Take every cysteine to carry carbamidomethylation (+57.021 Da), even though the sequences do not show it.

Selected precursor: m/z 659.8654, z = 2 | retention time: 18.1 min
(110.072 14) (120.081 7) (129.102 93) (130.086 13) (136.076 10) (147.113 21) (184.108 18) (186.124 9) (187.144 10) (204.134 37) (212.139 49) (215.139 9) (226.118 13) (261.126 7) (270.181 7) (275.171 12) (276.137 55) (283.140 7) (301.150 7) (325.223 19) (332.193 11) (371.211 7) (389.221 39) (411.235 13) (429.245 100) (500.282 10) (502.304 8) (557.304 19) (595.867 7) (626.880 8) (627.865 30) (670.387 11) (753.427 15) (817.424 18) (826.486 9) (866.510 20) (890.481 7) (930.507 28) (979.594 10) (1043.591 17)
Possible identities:
1. M(ox)KIIM(ox)LGAPGAGK: high, 99%
PTMs: oxidation on M1 and oxidation on M5
Chemical formula: C57H103N15O16S2
Theoretical neutral mass: 1317.7149 Da
Precursor error: +1.0 ppm
Bond coverage: 11 of 12
Source protein: Adenylate kinase (adk, C7GCY3)
Protein positions: 1-13
Species: Roseburia intestinalis
Neutral mass: 1317.716 Da
Residues whose order the peaks leave open: M1-K2
Labelled peaks: 129.102 (y1-H2O), 130.086 (y1-NH3), 147.113 (y1), 186.124 (y2-H2O), 204.134 (y2), 212.139 (b2-CH4SO), 226.118 (int. GAP), 261.126 (int. IM(ox)), 275.171 (y3), 276.137 (b2), 283.140 (int. GAPG), 325.223 (b3-CH4SO), 332.193 (y4), 371.211 (b3-H2O), 389.221 (b3), 429.245 (y5), 500.282 (y6), 502.304 (b4), 557.304 (y7), 627.865 (prec-CH4SO 2+), 670.387 (y8), 753.427 (y9-CH4SO), 817.424 (y9), 826.486 (b8-CH4SO), 866.510 (y10-CH4SO), 890.481 (b8), 930.507 (y10), 979.594 (y11-CH4SO), 1043.591 (y11)

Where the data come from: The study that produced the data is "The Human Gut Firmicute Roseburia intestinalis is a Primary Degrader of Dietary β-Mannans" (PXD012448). The biological source of the sample is Roseburia intestinalis L1-82. Experimental condition: strain: L1-82; genome: PRJNA30005; medium: YCFA with 0.5% acetylated galactoglucomannan; time: mid-exponential phase. Digestion was done with trypsin. Instrument and fragmentation method: Q Exactive, HCD.